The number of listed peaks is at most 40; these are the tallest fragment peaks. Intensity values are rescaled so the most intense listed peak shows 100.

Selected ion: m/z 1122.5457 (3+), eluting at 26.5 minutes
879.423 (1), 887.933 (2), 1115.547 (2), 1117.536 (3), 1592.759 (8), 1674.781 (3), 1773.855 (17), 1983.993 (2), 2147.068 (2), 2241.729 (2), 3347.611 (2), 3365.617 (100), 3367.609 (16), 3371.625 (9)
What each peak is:
- 1115.55: b20-H2O++
- 1592.76: y13
- 1674.78: b15
- 1773.86: b16
- 1983.99: b18
- 2147.07: b19
- 3365.62: parent
Match: SSSGM(+15.99)PIRIENPNQFVPLYTDPQEVLDM(+15.99)R
Conf.: toss-up

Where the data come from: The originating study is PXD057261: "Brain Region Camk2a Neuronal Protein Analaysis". Species of origin: Mus musculus. The sample: extract: BONCAT-labelled protein enrichment (DBCO beads). Enzymatic digestion was performed using trypsin. The data come from timsTOF Pro.